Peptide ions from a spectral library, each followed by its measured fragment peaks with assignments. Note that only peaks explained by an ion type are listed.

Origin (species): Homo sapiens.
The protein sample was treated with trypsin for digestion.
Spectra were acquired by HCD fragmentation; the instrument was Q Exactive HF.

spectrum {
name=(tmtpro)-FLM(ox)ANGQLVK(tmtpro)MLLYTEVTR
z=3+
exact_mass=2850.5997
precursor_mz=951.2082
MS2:
picco 175.119: 44 <y1>
picco 305.215: 56 <intact tag>
picco 375.235: 39 <y3>
picco 424.288: 92 <a1>
picco 452.284: 100 <b1>
picco 565.368: 70 <b2>
picco 605.326: 38 <y5>
picco 648.406: 31 <b3-CH4SO>
picco 712.405: 28 <b3>
picco 768.390: 63 <y6>
picco 779.454: 20 <y10^2+>
picco 881.474: 46 <y7>
picco 994.557: 34 <y8>
picco 1125.599: 45 <y9>
picco 1126.602: 45 <y9 iso1>
picco 1280.225: 24 <b17-NH3^2+>
picco 1557.904: 23 <y10>
picco 1558.908: 27 <y10 iso1>
}
Est. probability: 99%

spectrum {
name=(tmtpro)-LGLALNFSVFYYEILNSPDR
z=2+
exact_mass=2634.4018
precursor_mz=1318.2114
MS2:
picco 175.119: 55 <y1>
picco 305.215: 37 <intact tag>
picco 387.199: 16 <y3>
picco 390.303: 49 <a1>
picco 418.299: 93 <b1>
picco 474.230: 16 <y4>
picco 475.320: 58 <b2>
picco 560.411: 36 <a3>
picco 571.248: 11 <y5-NH3>
picco 588.272: 13 <y5>
picco 588.406: 82 <b3>
picco 659.443: 100 <b4>
picco 701.357: 25 <y6>
picco 772.527: 35 <b5>
picco 814.444: 32 <y7>
picco 886.570: 40 <b6>
picco 1033.638: 33 <b7>
picco 1106.546: 16 <y9>
picco 1120.670: 12 <b8>
picco 1201.723: 15 <b9-H2O>
picco 1219.742: 13 <b9>
picco 1269.616: 20 <y10>
picco 1416.677: 28 <y11>
picco 1602.781: 30 <y13>
picco 1749.854: 12 <y14>
picco 1750.845: 15 <y14 iso1>
picco 1863.885: 32 <y15>
picco 1976.975: 20 <y16>
picco 1977.978: 26 <y16 iso1>
picco 2048.021: 19 <y17>
picco 2218.115: 18 <y19>
}
Est. probability: 99%

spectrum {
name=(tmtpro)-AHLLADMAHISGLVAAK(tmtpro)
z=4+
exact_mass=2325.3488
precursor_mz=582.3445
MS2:
picco 110.072: 100 <H immonium>
picco 115.087: 9 <internal AA-CO>
picco 143.082: 7 <internal AA>
picco 257.159: 38 <b2^2+>
picco 305.215: 11 <intact tag>
picco 313.701: 34 <b3^2+>
picco 370.243: 9 <b4^2+>
picco 376.252: 21 <b1>
picco 422.232: 12 <b9^3+>
picco 451.320: 87 <y1>
picco 463.275: 32 <b6^2+>
picco 507.944: 11 <b12^3+>
picco 508.280: 13 <b12^3+ iso1>
picco 513.311: 51 <b2>
picco 522.358: 79 <y2>
picco 528.796: 13 <b7^2+>
picco 564.314: 24 <b8^2+>
picco 593.395: 69 <y3>
picco 626.396: 8 <b3>
picco 632.844: 31 <b9^2+>
picco 689.386: 12 <b10^2+>
picco 692.463: 18 <y4>
picco 752.410: 18 <b12-H2O^2+>
picco 761.413: 29 <b12^2+>
picco 817.955: 12 <b13^2+>
picco 818.458: 14 <b13^2+ iso1>
picco 925.547: 7 <b6>
picco 949.604: 7 <y7>
picco 1127.623: 25 <b8>
}
Est. probability: 99%